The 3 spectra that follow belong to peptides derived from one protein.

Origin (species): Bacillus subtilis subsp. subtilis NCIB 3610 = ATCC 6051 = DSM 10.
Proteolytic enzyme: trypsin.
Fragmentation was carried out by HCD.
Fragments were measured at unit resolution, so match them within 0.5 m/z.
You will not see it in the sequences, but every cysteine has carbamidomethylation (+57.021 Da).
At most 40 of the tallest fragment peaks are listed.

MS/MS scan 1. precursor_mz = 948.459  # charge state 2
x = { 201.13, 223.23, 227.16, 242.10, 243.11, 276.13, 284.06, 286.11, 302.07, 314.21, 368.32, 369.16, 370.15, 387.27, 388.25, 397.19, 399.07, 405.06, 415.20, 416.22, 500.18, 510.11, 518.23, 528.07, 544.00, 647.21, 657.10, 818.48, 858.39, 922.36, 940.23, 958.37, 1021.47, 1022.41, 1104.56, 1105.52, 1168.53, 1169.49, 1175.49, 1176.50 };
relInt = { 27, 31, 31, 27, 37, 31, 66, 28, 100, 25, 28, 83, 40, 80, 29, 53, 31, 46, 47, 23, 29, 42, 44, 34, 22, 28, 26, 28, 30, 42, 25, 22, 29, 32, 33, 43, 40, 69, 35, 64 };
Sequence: EGDILEAFVM[Oxidation]QEIERT, probability 99%
Annotation: y2 at 276.13; b3-H2O at 284.06; b3 at 302.07; b4-H2O at 397.19; y3 at 405.06; b4 at 415.20; a5 at 500.18; y4 at 518.23; b5 at 528.07; y5 at 647.21; b6 at 657.10; y7 at 922.36; p-NH3²⁺ at 940.23; y8 at 1021.47; y9 at 1168.53

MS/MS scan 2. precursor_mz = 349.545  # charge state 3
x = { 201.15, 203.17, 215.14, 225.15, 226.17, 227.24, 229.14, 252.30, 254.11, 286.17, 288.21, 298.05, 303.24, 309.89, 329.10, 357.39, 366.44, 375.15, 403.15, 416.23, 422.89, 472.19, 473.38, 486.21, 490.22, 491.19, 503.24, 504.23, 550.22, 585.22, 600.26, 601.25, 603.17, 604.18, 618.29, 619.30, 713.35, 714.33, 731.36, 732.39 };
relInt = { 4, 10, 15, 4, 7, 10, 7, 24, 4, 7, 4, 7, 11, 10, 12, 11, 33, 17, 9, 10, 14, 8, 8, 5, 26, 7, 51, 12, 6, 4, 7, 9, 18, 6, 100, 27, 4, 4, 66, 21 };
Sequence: TTLLDSIRK, probability 99%
Annotation: b2 at 203.17; b4²⁺ at 215.14; y4²⁺ at 252.30; y2-NH3 at 286.17; a3 at 288.21; b3-H2O at 298.05; y2 at 303.24; y5²⁺ at 309.89; y6-H2O²⁺ at 357.39; y6²⁺ at 366.44; y3 at 416.23; y7²⁺ at 422.89; y4-NH3 at 486.21; y4 at 503.24; y4 13C at 504.23; y5-H2O at 600.26; y5-NH3 at 601.25; y5 at 618.29; y5 13C at 619.30; y6-H2O at 713.35; y6-NH3 at 714.33; y6 at 731.36; y6 13C at 732.39

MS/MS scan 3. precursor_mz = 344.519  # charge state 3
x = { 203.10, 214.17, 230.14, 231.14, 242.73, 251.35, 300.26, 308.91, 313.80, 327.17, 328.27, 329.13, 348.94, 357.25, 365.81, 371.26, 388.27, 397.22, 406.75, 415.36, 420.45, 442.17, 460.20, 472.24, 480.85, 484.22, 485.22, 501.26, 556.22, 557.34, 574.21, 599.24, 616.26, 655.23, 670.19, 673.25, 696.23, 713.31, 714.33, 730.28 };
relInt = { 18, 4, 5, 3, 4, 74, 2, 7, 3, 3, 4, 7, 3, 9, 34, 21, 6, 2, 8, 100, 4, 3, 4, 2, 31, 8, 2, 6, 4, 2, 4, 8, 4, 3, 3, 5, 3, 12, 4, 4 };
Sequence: AMVNDIGRR, probability 99%
Annotation: b2 at 203.10; y4²⁺ at 251.35; y6²⁺ at 365.81; y3-NH3 at 371.26; y3 at 388.27; y7²⁺ at 415.36; y8²⁺ at 480.85; y4 at 501.26; y5 at 616.26; y6-NH3 at 713.31; y6-NH3 13C at 714.33; y6 at 730.28

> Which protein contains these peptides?
Translation initiation factor IF-2 (infB, P17889).

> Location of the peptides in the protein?
TTLLDSIRK (233-241), AMVNDIGRR (436-444), EGDILEAFVMQEIERT (701-716).

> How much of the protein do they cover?
That is 34 of 716 residues, so 5%.